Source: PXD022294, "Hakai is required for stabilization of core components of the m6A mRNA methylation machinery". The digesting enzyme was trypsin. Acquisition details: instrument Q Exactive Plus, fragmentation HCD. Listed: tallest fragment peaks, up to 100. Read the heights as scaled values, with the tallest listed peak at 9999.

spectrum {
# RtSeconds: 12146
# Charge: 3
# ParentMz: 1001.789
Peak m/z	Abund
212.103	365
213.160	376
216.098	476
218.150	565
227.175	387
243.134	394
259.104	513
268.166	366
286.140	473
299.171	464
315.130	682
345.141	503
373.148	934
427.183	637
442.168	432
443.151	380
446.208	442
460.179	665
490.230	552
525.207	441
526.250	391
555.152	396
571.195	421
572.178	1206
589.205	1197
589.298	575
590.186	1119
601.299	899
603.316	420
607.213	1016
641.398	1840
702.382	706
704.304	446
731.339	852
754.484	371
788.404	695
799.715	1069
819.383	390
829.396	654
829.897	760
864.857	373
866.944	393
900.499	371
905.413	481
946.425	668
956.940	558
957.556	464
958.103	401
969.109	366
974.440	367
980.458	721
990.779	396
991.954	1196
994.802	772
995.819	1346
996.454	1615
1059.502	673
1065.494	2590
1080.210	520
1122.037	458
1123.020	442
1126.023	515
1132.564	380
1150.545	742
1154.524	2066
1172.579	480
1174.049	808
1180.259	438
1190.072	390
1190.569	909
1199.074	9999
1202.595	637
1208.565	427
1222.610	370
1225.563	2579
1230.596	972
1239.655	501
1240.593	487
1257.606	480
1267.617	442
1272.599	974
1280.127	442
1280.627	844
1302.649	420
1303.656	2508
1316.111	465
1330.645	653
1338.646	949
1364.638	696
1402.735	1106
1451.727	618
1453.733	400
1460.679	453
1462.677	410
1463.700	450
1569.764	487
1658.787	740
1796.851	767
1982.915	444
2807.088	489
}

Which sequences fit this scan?
#1 NSGNSM[Oxidation]PGLFADSEELLASAHQQC[Nethylmaleimide]LDK (confident, 99%)

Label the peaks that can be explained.
1199.074 y21(2+)
1065.494 y18(2+)
1225.563 y10
1154.524 y9
996.454 y7
589.205 b6-H2O
991.954 y17(2+)
590.186 b6-NH3
607.213 b6
1272.599 y22(2+)
1338.646 y11
373.148 b4
1190.569 y21-NH3(2+)
601.299 PGLFAD internal
731.339 y5
1796.851 y15
1150.545 y20(2+)
980.458 precursor-CH4SO(3+)
460.179 b5
1451.727 y12
259.104 b3
1240.593 y22-CH4SO(2+)
1316.111 y23(2+)
1122.037 y19(2+)
1982.915 y17
442.168 b5-H2O
243.134 EL internal
1190.072 y21-H2O(2+)
227.175 LL internal
443.151 b5-NH3
268.166 PGL internal

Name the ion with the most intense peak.
The identity of the m/z 1199.074 peak is y21(2+): the last 21 residues (PGLFADSEELLASAHQQCLDK), charge 2+.

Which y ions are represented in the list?
y5, y7, y9, y10, y11, y12, y15, y17, y18, y19, y20, y21, y22 and y23.

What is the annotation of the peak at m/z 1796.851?
Peak at m/z 1796.851, assigned y15: the last 15 residues (SEELLASAHQQCLDK), charge 1+.